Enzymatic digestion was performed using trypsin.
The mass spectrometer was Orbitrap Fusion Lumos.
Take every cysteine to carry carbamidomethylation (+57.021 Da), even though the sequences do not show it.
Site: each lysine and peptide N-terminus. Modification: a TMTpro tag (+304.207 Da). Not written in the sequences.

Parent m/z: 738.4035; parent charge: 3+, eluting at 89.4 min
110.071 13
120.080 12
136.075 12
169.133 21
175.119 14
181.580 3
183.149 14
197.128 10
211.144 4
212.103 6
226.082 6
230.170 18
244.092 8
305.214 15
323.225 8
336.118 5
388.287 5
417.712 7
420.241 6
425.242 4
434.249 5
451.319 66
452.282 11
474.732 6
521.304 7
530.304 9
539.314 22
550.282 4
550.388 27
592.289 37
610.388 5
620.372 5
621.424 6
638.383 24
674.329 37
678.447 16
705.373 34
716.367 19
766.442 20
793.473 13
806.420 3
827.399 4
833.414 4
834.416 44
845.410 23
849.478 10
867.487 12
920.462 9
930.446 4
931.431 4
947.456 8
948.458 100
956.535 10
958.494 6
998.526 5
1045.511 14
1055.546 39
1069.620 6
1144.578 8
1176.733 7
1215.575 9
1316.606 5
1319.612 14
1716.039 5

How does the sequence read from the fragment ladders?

Neutral mass 2212.189 Da (precursor m/z 738.4035, 3+).

Reading from the C-terminal end, the y series starts at water plus a proton (19.018):
y1 451.319: +432.301 = K(+304.21)
y2 550.388: +99.069 = V
y3 621.424: +71.036 = A
y4 678.447: +57.023 = G
y5 793.473: +115.026 = maybe D
y6 956.535: +163.062 = Y
y7 1069.620: +113.085 = L/I
Delta (MH+ - last y): 1143.58 = a gap (residues unknown)

Starting from a proton (1.007), the b series reads from the N-terminus:
b1 420.241: +419.234 = D with the terminal +304.21
b3 592.289: +172.048 = maybe D + G; order not shown
b4 705.373: +113.084 = L/I
b5 834.416: +129.043 = E
b6 948.458: +114.042 = N
b7 1045.511: +97.053 = P
b8 1144.578: +99.067 = V

That gives D[gap 172.048]LENPVLY[gap 115.026]GAVK; these steps do not settle the rest. L = Leu or Ile.

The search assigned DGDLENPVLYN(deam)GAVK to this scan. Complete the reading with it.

GD accounts for the 172.048 gap (calc. 172.048).
N(deam) accounts for the 115.026 gap (calc. 115.027).
Total: 2212.187 Da calculated, 2212.189 Da from the precursor.

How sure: 99%
Peak labels:
- y1+, 451.319
- y2+, 550.388
- y3+, 621.424
- y4+, 678.447
- y5+, 793.473
- y6+, 956.535
- y7+, 1069.620
- b1+, 420.241
- b3+, 592.289
- b4+, 705.373
- b5+, 834.416
- b6+, 948.458
- b7+, 1045.511
- b8+, 1144.578
- b6-H2O+, 930.446
- b6-NH3+, 931.431
- a5+, 806.420
- a6+, 920.462
- internal PV-CO, 169.133
- internal PV, 197.128
- internal NP, 212.103
- internal EN-H2O, 226.082
- internal EN, 244.092
- internal YN(deam)G, 336.118
- Y immonium, 136.075
- whole tag, 305.214